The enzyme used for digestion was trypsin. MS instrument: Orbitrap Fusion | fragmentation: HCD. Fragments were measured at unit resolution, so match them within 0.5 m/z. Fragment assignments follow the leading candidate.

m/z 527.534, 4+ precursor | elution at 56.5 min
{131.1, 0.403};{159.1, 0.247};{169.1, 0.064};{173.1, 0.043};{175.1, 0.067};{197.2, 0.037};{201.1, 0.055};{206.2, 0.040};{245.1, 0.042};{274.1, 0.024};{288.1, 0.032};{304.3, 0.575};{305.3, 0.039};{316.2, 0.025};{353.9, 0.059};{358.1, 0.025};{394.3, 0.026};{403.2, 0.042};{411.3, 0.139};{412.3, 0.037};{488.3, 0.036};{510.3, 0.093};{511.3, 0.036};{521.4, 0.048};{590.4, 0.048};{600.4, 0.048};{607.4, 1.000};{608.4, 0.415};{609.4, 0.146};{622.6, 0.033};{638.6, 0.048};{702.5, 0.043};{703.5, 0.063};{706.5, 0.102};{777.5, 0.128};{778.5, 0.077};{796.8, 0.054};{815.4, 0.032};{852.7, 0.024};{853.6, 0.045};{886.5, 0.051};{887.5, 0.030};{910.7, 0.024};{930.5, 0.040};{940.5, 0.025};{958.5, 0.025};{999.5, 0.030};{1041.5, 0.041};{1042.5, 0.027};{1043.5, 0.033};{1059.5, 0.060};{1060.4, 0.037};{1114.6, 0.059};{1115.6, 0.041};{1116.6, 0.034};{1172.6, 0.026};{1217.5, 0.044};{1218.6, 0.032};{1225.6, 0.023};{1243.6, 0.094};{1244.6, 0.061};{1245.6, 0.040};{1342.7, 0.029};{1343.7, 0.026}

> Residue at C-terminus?
Arginine, written R.

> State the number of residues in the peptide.
Length: 19 residues.

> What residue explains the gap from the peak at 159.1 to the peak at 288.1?
The step is 129.0; glutamate (E) has residue mass 129.0 and matches it.

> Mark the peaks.
131.1 → a2+
159.1 → b2+
175.1 → y1+
206.2 → y3++
274.1 → y2+
288.1 → b3+
304.3 → y5++
353.9 → y6++
394.3 → y3-NH3+
403.2 → b4+
411.3 → y3+
412.3 → y3+ isotope
510.3 → y4+
511.3 → y4+ isotope
590.4 → y5-NH3+
607.4 → y5+
608.4 → y5+ isotope
706.5 → y6+
777.5 → y7+
778.5 → y7+ isotope
886.5 → a8+
910.7 → y16++
1217.5 → b11+
1218.6 → b11+ isotope

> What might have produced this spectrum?
SAEDLLERSDTLAVPVHVR
Assignment confidence: 99%
Other candidates: none found

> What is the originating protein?
Protein Shroom3 (Shroom3, Q9QXN0), residues 1219 to 1237.

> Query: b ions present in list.
b2, b3, b4 and b11.